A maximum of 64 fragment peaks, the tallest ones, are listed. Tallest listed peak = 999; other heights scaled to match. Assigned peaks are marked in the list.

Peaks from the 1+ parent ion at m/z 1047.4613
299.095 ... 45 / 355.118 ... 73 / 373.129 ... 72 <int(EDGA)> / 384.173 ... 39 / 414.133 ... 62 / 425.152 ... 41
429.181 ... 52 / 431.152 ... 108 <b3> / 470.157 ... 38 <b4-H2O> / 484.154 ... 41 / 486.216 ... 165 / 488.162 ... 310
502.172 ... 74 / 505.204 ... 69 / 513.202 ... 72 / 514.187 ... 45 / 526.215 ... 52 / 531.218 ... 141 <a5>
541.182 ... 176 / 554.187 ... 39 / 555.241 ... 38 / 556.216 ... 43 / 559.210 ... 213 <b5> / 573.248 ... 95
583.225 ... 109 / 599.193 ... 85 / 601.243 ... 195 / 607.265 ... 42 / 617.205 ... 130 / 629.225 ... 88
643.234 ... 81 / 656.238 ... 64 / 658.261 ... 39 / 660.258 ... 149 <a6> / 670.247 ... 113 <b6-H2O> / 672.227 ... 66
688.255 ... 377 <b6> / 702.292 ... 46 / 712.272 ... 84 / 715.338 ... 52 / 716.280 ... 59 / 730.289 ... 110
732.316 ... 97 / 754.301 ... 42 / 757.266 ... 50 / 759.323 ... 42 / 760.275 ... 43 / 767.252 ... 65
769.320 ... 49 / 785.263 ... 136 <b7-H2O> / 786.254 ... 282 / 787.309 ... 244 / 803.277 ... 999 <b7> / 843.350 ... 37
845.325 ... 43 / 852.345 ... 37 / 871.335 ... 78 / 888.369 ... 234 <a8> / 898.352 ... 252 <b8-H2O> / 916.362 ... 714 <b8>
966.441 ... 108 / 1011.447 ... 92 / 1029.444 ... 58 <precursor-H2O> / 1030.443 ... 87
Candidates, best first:
* WEDGAEDIL (99%)
PTMs: none
Molecular formula: C46H66N10O18
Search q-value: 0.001
Protein match: Transcription elongation factor SPT5 (SUPT5H, O00267)
Location: 92-100
Taxon: Homo sapiens
Observed mass: 1046.454 Da
Residues the ladder does not order: W1-D3, G4-A5

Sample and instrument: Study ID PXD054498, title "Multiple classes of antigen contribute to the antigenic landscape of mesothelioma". Organism(s): Homo sapiens. Sample conditions: material: pleural effusion cells; clinical group: epithelioid malignant pleural mesothelioma; extract: HLA class I peptides (W6/32 immunoprecipitation). Note that the peptides were measured with no protease digestion. MS used: Bruker Daltonics timsTOF series.